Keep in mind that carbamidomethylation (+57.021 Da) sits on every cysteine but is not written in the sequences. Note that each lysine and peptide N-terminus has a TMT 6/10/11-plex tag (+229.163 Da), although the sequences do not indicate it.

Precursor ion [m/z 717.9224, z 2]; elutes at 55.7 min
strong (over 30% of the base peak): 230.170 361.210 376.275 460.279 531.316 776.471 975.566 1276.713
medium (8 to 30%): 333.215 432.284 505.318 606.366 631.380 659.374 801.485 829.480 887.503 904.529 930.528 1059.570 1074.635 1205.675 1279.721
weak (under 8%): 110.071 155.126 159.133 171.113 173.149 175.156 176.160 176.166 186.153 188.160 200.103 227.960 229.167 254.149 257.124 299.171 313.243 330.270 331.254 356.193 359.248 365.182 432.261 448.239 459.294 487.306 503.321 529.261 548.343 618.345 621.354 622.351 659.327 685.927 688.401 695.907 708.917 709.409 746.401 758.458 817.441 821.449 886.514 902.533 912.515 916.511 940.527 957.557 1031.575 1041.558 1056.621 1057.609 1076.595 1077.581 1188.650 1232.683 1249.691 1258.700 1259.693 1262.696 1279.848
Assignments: 376.275 (y1); 505.318 (y2); 606.366 (y3); 776.471 (y5); 904.529 (y6); 975.566 (y7); 1074.635 (y8); 361.210 (b1); 460.279 (b2); 531.316 (b3); 659.374 (b4); 829.480 (b6); 930.528 (b7); 1059.570 (b8); 359.248 (y1-NH3); 487.306 (y2-H2O); 758.458 (y5-H2O); 886.514 (y6-H2O); 887.503 (y6-NH3); 957.557 (y7-H2O); 1056.621 (y8-H2O); 1057.609 (y8-NH3); 912.515 (b7-H2O); 1041.558 (b8-H2O); 333.215 (a1); 432.284 (a2); 503.321 (a3); 631.380 (a4); 801.485 (a6); 902.533 (a7); 1031.575 (a8); 708.917 (p-H2O++); 709.409 (p-NH3++); 171.113 (int VA); 200.103 (int AQ); 257.124 (int AQG); 299.171 (int VAQ); 356.193 (int VAQG); 230.170 (intact tag)
Plausible peptides:
- MVAQGLTEK - 0.99
Elemental formula: C57[13C]8H113N13[15N]2O18S; Matched intensity: 79%; Bond coverage: 7 of 8; Precursor neutral mass: 1433.830 Da; Order not shown by the fragments: G5-L6

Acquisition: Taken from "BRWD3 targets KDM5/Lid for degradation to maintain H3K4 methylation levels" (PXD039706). Sample species: Drosophila melanogaster. Experimental condition: material: embryos; time: 18-24 h after egg laying; extract: anti-HA immunoprecipitation; mixed conditions: BRWD3-HA IP and Oregon-R control IP, 3 replicates each. Proteins were cut into peptides with trypsin. Fragmentation was carried out by HCD, with Orbitrap Fusion as the instrument.